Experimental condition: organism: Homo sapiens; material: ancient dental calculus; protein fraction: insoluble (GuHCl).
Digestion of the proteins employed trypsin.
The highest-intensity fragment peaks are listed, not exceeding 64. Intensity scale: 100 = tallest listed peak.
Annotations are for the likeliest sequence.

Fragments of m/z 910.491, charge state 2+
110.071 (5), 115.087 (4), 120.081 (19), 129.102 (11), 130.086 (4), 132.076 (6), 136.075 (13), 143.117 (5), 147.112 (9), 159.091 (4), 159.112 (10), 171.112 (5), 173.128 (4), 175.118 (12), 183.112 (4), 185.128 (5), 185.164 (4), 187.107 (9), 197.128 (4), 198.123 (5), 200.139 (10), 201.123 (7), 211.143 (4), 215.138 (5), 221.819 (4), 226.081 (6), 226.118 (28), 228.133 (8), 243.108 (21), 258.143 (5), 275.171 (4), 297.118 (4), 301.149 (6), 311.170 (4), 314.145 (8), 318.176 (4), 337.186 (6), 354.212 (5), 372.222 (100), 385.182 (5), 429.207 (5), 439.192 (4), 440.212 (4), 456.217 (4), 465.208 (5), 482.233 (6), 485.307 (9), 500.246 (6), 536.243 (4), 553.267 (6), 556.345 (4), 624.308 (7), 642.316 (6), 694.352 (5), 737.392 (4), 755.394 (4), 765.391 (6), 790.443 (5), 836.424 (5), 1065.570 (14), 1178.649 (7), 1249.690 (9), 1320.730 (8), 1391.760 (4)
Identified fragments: 372.222 y3 | 226.118 int. PQ | 243.108 int. NQ | 120.081 F immonium | 1065.570 y9 | 129.102 y1-H2O | 159.112 a2 | 147.112 y1 | 485.307 y4 | 187.107 b2 | 1249.690 y11 | 1320.730 y12 | 314.145 int. NQA | 624.308 b7-H2O | 1178.649 y10 | 500.246 b5 | 482.233 b5-H2O | 553.267 b6-H2O | 301.149 b3 | 642.316 b7 | 429.207 b4 | 354.212 y3-H2O | 185.128 int. AI | 385.182 int. NQAA | 258.143 y2-NH3 | 790.443 y7 | 198.123 int. PQ-CO | 1391.760 y13 | 275.171 y2 | 556.345 y5 | 737.392 b8-H2O | 130.086 y1-NH3 | 755.394 b8 | 211.143 int. IP
Best hit: SVNQAAAIFQSFAIPQK - almost certain
Calculated mass: 1818.9628 Da
Share of listed intensity explained: 69%
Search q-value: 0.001
Order not shown by the fragments: S1-V2, F9-Q10, S11-F12